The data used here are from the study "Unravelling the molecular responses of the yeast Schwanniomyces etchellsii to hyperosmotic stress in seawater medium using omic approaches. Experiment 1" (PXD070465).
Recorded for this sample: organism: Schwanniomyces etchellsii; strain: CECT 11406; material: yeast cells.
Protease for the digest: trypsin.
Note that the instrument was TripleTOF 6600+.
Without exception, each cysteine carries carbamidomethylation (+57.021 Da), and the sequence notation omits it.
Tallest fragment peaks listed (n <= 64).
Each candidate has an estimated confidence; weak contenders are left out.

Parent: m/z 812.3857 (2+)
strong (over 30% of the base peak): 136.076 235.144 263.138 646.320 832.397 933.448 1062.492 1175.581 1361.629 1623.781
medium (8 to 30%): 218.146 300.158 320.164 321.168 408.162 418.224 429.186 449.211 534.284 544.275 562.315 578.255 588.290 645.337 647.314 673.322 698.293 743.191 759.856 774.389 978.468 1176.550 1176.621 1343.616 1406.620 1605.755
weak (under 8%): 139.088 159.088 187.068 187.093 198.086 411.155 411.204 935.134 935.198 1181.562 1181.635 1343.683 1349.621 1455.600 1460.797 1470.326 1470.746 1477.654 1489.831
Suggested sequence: YVGELETWNNAEAK [very high, 99%]
Modified residues: none | Observed mass: 1622.757 Da
What each peak is: immonium Y (136.08), y2 (218.15), a2 (235.14), b2 (263.14), internal GEL (300.16), b3 (320.16), y4 (418.22), b4 (449.21), b5-H2O (544.28), y10++ (588.29), y6 (646.32), b6-H2O (673.32), y7 (832.40), y8 (933.45), b8 (978.47), y9 (1062.49), y10 (1175.58), y12-H2O (1343.62), y12 (1361.63), b12 (1406.62), b13 (1477.65), prec (1623.78)